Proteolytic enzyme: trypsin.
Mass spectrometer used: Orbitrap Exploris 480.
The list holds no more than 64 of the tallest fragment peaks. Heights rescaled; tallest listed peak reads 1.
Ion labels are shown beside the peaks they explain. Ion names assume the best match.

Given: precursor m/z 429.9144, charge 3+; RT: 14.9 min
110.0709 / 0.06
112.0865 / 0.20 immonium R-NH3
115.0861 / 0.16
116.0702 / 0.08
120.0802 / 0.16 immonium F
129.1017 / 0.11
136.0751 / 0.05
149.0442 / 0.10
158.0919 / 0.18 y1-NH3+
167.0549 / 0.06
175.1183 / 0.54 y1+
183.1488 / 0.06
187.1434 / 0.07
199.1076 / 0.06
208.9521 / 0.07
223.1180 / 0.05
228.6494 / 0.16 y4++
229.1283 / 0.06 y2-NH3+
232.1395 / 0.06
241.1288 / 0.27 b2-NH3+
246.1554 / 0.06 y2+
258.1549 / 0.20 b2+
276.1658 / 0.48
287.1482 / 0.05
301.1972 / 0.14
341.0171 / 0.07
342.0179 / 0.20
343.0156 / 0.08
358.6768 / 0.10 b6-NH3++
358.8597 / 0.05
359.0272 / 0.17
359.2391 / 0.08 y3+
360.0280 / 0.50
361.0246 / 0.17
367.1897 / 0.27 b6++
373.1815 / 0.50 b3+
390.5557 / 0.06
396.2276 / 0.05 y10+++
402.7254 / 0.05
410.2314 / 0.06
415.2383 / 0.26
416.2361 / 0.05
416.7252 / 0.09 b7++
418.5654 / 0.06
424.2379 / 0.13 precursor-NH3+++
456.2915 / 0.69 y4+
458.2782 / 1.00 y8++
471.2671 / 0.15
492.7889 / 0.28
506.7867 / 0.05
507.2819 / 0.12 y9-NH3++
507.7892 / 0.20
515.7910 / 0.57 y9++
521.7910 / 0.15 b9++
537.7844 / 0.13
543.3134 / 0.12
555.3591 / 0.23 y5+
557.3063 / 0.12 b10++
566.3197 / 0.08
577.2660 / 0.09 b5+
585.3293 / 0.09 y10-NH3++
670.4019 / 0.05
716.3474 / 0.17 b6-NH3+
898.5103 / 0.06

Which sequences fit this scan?
TRN(deam)GFRVPLAR, 0.99